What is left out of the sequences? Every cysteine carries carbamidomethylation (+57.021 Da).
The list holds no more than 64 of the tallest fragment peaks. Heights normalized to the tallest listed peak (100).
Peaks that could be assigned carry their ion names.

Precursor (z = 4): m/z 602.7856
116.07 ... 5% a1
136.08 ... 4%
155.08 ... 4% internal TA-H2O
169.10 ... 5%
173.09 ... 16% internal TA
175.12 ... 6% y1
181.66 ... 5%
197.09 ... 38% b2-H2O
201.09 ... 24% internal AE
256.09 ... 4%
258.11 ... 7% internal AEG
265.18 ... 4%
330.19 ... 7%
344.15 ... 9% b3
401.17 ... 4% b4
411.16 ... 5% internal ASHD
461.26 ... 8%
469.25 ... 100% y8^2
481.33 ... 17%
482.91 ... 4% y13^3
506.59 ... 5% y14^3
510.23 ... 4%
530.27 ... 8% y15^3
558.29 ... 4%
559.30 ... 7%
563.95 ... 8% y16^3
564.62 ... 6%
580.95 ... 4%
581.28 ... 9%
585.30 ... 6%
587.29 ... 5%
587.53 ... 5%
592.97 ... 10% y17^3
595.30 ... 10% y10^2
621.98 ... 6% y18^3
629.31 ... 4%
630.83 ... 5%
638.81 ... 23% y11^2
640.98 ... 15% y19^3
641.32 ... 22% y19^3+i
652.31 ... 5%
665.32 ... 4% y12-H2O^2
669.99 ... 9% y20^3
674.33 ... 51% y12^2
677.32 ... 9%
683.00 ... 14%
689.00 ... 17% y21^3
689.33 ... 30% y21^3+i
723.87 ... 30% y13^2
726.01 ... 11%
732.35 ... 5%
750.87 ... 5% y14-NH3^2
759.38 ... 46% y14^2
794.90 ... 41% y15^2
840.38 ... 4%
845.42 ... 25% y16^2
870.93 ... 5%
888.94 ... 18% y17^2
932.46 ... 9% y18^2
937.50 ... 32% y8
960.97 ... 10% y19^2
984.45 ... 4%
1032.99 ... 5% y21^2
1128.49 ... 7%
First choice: [Acetyl]-TAEGSGSSTAAVASHDPSHTRPSR
Estimated confidence: 99%
Molecular formula: C96H154N34O39
Calculated monoisotopic mass: 2407.1112 Da
Bond coverage: 14 of 23
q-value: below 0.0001
Source protein: Fructose-1,6-bisphosphatase class 2 (glpX, P9WN21)
Taxon: Mycobacterium tuberculosis

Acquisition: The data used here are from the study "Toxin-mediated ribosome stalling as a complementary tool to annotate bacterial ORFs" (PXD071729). The sample was sourced from Mycobacterium tuberculosis H37Rv. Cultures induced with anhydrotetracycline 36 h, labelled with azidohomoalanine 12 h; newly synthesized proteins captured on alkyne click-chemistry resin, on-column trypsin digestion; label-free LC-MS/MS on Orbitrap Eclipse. The digesting enzyme was trypsin. Source instrument: Orbitrap Eclipse.